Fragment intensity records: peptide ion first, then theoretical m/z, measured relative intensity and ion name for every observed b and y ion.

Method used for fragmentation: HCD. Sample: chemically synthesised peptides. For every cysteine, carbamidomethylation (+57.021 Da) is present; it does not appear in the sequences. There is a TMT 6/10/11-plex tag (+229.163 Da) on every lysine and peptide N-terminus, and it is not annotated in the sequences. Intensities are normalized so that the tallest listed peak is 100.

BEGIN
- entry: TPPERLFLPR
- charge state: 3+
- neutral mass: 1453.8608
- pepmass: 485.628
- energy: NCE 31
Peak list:
175.119:37 = y1
272.172:22 = y2
323.208:5 = y5 2+
331.218:57 = b1
385.256:24 = y3
401.258:67 = y6 2+
405.737:53 = b5 2+
428.271:8 = b2
462.279:10 = b6 2+
514.306:7 = y8 2+
532.324:53 = y4
535.813:34 = b7 2+
562.832:95 = y9 2+
592.355:100 = b8 2+
640.882:23 = b9 2+
645.408:57 = y5
654.366:35 = b4
END

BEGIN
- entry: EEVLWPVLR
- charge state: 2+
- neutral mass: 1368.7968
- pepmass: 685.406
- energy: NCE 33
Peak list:
175.119:89 = y1
288.203:8 = y2
359.213:39 = b1
387.271:2 = y3
484.324:29 = y4
488.255:47 = b2
587.324:34 = b3
670.404:26 = y5
700.408:100 = b4
783.488:21 = y6
882.556:27 = y7
886.487:85 = b5
983.540:4 = b6
1011.599:24 = y8
1082.608:18 = b7
1195.692:17 = b8
END

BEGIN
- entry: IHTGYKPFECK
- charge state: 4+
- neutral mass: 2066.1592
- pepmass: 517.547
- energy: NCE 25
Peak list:
240.660:10 = b2 2+
268.657:6 = y2 2+
291.184:12 = b3 2+
319.695:11 = b4 2+
333.178:2 = y3 2+
343.254:6 = b1
376.276:16 = y1
386.906:69 = b6 3+
401.226:8 = b5 2+
406.712:2 = y4 2+
419.257:9 = b7 3+
422.914:4 = y6 3+
455.239:73 = y5 2+
468.280:19 = b8 3+
480.313:24 = b2
511.294:34 = b9 3+
529.958:11 = y9 3+
536.306:37 = y2
564.638:5 = b10 3+
579.855:100 = b6 2+
581.361:4 = b3
633.868:23 = y6 2+
665.349:27 = y3
701.916:5 = b8 2+
715.399:14 = y7 2+
743.910:28 = y8 2+
766.437:6 = b9 2+
794.434:10 = y9 2+
801.446:3 = b5
812.417:10 = y4
909.470:40 = y5
END

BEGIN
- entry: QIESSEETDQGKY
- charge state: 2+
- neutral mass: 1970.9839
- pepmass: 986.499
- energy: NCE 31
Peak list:
358.229:53 = b1
471.313:45 = b2
539.339:11 = y2
596.361:31 = y3
600.355:68 = b3
687.387:28 = b4
724.419:100 = y4
774.419:11 = b5
839.446:18 = y5
895.962:11 = b12 2+
903.462:18 = b6
940.494:19 = y6
1032.505:11 = b7
1069.536:12 = y7
1133.552:6 = b8
1248.579:27 = b9
1285.611:5 = y9
1372.643:7 = y10
END

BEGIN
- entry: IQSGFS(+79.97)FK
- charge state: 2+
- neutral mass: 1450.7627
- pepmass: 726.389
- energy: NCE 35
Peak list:
343.254:100 = b1
376.276:49 = y1
471.313:48 = b2
523.344:48 = y2
558.345:21 = b3
615.366:18 = b4
762.435:15 = b5
END

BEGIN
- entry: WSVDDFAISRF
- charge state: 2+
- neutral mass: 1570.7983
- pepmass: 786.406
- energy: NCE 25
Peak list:
166.086:2 = y1
322.187:3 = y2
409.219:6 = y3
416.250:25 = b1
503.282:8 = b2
522.303:3 = y4
593.341:5 = y5
602.350:7 = b3
703.867:41 = b10 2+
717.377:51 = b4
740.409:100 = y6
832.404:92 = b5
855.436:49 = y7
970.463:7 = y8
979.472:5 = b6
1050.509:11 = b7
1069.531:5 = y9
1156.563:20 = y10
1163.593:9 = b8
END

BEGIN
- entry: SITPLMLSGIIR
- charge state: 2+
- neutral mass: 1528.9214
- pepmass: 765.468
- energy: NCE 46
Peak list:
175.119:83 = y1
288.203:12 = y2
317.202:100 = b1
401.287:5 = y3
430.286:46 = b2
458.309:9 = y4
531.334:61 = b3
545.341:8 = y5
658.425:8 = y6
741.471:61 = b5
789.465:8 = y7
872.511:29 = b6
902.549:5 = y8
985.595:5 = b7
999.602:33 = y9
1072.627:4 = b8
1100.650:6 = y10
1129.649:5 = b9
END

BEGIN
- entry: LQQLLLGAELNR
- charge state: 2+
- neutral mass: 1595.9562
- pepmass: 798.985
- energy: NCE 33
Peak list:
175.119:57 = y1
289.162:9 = y2
343.254:100 = b1
402.246:54 = y3
471.313:59 = b2
531.289:9 = y4
599.371:53 = b3
602.326:8 = y5
659.347:56 = y6
712.456:62 = b4
772.431:45 = y7
825.540:75 = b5
885.515:42 = y8
938.624:45 = b6
995.645:16 = b7
998.599:28 = y9
1066.682:16 = b8
1126.658:24 = y10
1195.725:27 = b9
1254.716:43 = y11
1308.809:7 = b10
1422.852:8 = b11
END

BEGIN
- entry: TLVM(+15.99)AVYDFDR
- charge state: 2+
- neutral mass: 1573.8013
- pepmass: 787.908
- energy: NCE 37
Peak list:
175.119:100 = y1
290.146:5 = y2
331.218:54 = b1
437.214:86 = y3
444.302:55 = b2
543.370:44 = b3
552.241:6 = y4
690.406:8 = b4
715.305:7 = y5
761.443:10 = b5
814.373:6 = y6
860.511:5 = b6
885.410:15 = y7
1138.602:3 = b8
END